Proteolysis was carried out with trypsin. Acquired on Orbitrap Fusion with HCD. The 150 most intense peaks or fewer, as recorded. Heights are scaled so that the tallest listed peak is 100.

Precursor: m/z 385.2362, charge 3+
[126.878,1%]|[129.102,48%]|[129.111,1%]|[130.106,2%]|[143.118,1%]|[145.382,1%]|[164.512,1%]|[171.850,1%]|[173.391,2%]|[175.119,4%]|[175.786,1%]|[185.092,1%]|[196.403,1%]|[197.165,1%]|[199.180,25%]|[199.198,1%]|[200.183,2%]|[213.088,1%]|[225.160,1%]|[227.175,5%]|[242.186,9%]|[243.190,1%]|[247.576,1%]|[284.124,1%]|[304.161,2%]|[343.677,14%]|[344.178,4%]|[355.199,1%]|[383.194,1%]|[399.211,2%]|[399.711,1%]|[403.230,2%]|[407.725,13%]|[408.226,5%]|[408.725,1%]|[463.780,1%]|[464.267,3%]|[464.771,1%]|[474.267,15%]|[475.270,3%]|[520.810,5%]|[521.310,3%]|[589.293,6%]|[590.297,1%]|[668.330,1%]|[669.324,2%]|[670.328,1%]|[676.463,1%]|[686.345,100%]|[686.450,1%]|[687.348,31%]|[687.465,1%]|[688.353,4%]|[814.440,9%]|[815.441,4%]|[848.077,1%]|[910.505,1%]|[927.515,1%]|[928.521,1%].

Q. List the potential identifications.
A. IILKPDAVER (very high, 99%)

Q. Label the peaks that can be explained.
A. y(6) at 686.345 | y(6) iso1 at 687.348 | a(2) at 199.180 | y(4) at 474.267 | y(6)(2+) at 343.677 | y(7)(2+) at 407.725 | y(7) at 814.440 | int(LK) at 242.186 | y(5) at 589.293 | y(7)(2+) iso1 at 408.226 | b(2) at 227.175 | y(9)(2+) at 520.810 | y(1) at 175.119 | y(6)(2+) iso1 at 344.178 | y(6) iso2 at 688.353 | y(7) iso1 at 815.441 | y(4) iso1 at 475.270 | y(9)(2+) iso1 at 521.310 | y(8)(2+) at 464.267 | a(2) iso1 at 200.183 | y(7)-17(2+) at 399.211 | y(6)-17 at 669.324 | y(3) at 403.230 | y(2) at 304.161 | int(PDA) at 284.124 | y(5) iso1 at 590.297 | int(LK) iso1 at 243.190 | int(PD) at 213.088 | y(6)-18 at 668.330 | int(PDAV) at 383.194 | y(7)(2+) iso2 at 408.725 | y(7)-17(2+) iso1 at 399.711 | y(8)(2+) iso1 at 464.771 | y(6)-17 iso1 at 670.328 | y(8)-17 at 910.505 | int(PD-28) at 185.092

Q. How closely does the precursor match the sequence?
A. Expected m/z 385.2362; deviation +0.1 ppm.

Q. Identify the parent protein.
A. Nucleoside diphosphate kinase (ndk, A0A0D8FYY3), residues 6 to 15.

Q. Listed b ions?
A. b2.

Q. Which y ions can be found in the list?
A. y1, y2, y3, y4, y5, y6, y7, y8 and y9.